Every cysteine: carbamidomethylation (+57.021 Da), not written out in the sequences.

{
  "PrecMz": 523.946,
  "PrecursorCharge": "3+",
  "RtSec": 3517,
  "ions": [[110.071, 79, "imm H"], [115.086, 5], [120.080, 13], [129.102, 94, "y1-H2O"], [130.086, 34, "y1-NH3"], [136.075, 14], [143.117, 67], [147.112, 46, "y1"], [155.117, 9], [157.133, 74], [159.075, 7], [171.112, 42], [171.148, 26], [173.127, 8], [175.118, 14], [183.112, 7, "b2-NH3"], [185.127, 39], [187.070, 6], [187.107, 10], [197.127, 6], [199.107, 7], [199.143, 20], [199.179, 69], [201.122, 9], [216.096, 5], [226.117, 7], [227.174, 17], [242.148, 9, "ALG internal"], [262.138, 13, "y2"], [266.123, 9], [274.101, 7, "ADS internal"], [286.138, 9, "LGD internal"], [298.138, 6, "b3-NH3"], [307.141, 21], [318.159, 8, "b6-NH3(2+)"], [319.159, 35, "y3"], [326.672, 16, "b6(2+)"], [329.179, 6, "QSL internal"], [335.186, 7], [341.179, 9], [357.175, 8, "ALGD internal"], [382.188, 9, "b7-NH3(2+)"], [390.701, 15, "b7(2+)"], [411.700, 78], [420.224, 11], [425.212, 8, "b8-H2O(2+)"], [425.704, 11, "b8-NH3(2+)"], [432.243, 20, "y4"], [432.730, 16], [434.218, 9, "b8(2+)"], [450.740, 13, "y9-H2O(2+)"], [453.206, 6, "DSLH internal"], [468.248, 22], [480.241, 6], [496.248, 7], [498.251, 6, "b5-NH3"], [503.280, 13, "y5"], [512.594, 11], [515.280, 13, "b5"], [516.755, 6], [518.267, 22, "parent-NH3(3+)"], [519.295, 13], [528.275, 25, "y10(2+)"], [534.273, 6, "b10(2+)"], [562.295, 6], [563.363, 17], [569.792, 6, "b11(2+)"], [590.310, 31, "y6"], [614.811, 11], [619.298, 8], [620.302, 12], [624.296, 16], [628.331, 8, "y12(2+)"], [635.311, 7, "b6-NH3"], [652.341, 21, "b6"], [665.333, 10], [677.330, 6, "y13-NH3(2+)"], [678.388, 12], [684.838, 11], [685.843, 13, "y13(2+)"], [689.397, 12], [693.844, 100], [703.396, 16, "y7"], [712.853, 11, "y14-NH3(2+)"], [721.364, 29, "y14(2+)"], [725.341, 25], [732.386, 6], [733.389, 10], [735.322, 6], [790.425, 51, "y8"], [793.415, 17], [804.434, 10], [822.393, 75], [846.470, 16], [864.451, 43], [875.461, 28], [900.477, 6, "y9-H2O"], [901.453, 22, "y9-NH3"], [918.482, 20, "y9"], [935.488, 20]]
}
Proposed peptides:
  KADSLHQSLSALGDK	confident, 99%
Elemental formula: C66H112N20O24
Matched intensity: 41%
Cleavages seen: 13 of 14
Observed mass: 1568.816 Da

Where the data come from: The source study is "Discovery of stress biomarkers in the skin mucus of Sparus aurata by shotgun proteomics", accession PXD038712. The sample was sourced from Sparus aurata. Experimental condition: material: skin mucus; treatment: repeated net-handling. The digest was prepared with trypsin. Tandem mass spectra were obtained on Q Exactive.